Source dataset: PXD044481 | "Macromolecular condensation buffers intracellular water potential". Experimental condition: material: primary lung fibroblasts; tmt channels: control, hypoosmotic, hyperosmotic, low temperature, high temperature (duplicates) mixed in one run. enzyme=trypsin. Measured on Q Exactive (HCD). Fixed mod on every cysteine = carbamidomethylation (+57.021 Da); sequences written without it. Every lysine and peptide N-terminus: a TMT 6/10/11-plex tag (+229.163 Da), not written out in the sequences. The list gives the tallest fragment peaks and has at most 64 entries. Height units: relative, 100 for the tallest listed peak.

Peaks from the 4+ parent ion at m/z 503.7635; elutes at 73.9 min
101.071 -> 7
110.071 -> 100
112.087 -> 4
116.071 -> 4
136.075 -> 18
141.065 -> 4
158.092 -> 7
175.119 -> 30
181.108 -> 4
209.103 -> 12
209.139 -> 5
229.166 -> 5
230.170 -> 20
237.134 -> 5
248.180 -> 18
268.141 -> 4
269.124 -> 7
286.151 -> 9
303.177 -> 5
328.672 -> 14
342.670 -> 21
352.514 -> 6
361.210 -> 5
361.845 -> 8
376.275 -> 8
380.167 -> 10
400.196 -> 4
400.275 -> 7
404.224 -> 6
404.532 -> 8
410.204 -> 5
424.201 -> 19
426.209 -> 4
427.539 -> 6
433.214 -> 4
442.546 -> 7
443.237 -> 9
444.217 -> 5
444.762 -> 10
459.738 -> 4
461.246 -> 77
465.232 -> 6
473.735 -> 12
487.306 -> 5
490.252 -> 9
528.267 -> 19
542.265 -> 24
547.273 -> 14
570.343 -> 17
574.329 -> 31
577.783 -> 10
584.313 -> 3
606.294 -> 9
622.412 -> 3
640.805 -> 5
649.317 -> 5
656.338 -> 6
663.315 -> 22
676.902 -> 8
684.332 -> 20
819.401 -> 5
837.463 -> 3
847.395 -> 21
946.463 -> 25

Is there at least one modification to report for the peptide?
Negative.

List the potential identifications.
MEGHYVHAGNILGTQR [firm]

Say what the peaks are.
110.07  H immonium
461.25  y4+
574.33  y5+
175.12  y1+
946.46  b6+
542.27  b7++
663.32  b10++
342.67  b4++
847.40  b5+
684.33  b4+
230.17  tag ion
424.20  b5++
136.08  Y immonium
547.27  b3+
209.10  int(HA)
473.74  b6++
380.17  int(HAGN)
577.78  b8++
286.15  y2-NH3+
606.29  b9++
443.24  y4-H2O+
490.25  b2+
404.53  b9+++
361.85  b7+++
158.09  y1-NH3+
101.07  Q immonium
442.55  b10+++
404.22  y3+
656.34  y12-NH3++
819.40  a5+
361.21  b1+
237.13  int(VH)
303.18  y2+
444.22  y4-NH3+
209.14  int(VH-CO)
112.09  R-NH3 immonium
181.11  int(HA-CO)
400.20  int(HYV)